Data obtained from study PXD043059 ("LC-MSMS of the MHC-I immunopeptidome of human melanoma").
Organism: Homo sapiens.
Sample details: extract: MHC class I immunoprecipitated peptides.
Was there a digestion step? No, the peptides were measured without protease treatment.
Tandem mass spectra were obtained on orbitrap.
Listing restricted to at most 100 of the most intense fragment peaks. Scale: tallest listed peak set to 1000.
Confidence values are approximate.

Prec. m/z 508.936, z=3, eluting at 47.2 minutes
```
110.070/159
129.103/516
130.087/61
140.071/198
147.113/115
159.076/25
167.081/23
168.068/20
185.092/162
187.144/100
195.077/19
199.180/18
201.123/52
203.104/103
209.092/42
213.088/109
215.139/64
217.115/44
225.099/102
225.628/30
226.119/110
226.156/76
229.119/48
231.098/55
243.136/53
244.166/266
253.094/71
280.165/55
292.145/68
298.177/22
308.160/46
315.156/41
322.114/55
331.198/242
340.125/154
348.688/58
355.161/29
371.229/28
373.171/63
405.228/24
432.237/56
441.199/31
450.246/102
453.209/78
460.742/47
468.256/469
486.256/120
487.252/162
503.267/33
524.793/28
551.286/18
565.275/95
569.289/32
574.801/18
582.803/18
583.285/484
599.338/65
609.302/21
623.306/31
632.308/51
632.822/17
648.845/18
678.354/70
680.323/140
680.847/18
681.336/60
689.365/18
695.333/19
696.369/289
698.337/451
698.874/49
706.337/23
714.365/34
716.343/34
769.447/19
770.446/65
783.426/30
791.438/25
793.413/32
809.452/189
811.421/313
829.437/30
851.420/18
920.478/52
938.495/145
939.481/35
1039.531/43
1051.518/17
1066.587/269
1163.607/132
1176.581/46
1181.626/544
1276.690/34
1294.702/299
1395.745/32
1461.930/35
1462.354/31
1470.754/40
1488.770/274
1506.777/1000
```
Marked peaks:
- 147.11: y1
- 244.17: y2
- 331.20: y3
- 468.26: y4
- 583.29: y5
- 292.15: y5++
- 696.37: y6
- 348.69: y6++
- 809.45: y7
- 405.23: y7++
- 938.50: y8
- 1066.59: y9
- 1181.63: y10
- 1294.70: y11
- 432.24: y11+++
- 1395.75: y12
- 231.10: b2
- 716.34: b6
- 829.44: b7
- 129.10: y1-H2O
- 130.09: y1-NH3
- 226.16: y2-H2O
- 450.25: y4-H2O
- 225.63: y4-H2O++
- 226.12: y4-NH3++
- 565.28: y5-H2O
- 678.35: y6-H2O
- 791.44: y7-H2O
- 920.48: y8-H2O
- 460.74: y8-H2O++
- 524.79: y9-H2O++
- 1163.61: y10-H2O
- 582.80: y10-NH3++
- 1276.69: y11-H2O
- 213.09: b2-H2O
- 441.20: b4-H2O
- 569.29: b5-H2O
- 698.34: b6-H2O
- 811.42: b7-H2O
- 1039.53: b9-H2O
- 1176.58: b10-H2O
- 680.85: b12-H2O++
- 681.34: b12-NH3++
- 203.10: a2
- 167.08: internal SP-H2O
- 185.09: internal SP
- 187.14: internal TI-CO
- 201.12: internal ID-CO
- 215.14: internal TI
- 225.10: internal HS
- 229.12: internal ID
- 243.14: internal EL
- 253.09: internal DH
- 322.11: internal DHS-H2O
- 340.13: internal DHS
- 355.16: internal DKE-H2O
- 371.23: internal KEL
- 373.17: internal DKE
- 453.21: internal IDHS
- 486.26: internal IDKE
- 110.07: Imm-H
Candidate peptides:
#1 ETIDKELIDHSPK - 99%
Mods: none
Matched intensity: 73%
Bonds covered: 12 of 12
From protein: NADH dehydrogenase [ubiquinone] 1 beta subcomplex subunit 5, mitochondrial (NDUFB5, O43674)
Species: Homo sapiens
Measured neutral mass: 1523.786 Da
Order taken from the database: none